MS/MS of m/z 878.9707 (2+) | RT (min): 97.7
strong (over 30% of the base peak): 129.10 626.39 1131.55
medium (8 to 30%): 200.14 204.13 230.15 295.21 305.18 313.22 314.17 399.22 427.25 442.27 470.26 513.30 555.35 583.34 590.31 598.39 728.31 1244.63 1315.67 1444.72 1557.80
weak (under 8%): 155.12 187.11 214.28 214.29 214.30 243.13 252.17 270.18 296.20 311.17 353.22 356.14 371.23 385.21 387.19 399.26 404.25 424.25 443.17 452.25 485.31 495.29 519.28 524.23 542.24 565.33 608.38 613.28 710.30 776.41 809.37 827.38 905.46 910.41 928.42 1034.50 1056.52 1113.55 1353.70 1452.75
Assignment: AKLEALPEESVADVTKG
Assignment confidence: confident
Molecular formula: C76H129N19O28
Theoretical neutral mass: 1755.9254 Da
Intensity explained: 71%
What each peak is: 1131.55 (y11+), 626.39 (b6+), 200.14 (b2+), 314.17 (int(LEA)), 513.30 (b5+), 598.39 (a6+), 230.15 (int(TK)), 313.22 (b3+), 1244.63 (y12+), 1315.67 (y13+), 442.27 (b4+), 295.21 (b3-H2O+), 305.18 (y3+), 204.13 (y2+), 1444.72 (y14+), 590.31 (y6+), 1557.80 (y15+), 427.25 (int(LEAL)), 243.13 (int(LE)), 356.14 (int(PEE)), 608.38 (b6-H2O+), 404.25 (y4+), 519.28 (y5+), 776.41 (y8+), 495.29 (b5-H2O+), 1353.70 (b13+), 905.46 (y9+), 1034.50 (y10+), 371.23 (int(KLE)), 542.24 (int(PEESV)), 296.20 (b3-NH3+), 1452.75 (b14+), 443.17 (int(PEES)), 353.22 (int(KLE-H2O)), 613.28 (int(PEESVA)), 187.11 (y2-NH3+), 424.25 (b4-H2O+), 385.21 (int(VADV)), 485.31 (a5+), 387.19 (int(ESVA))

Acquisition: Digestion protease: trypsin.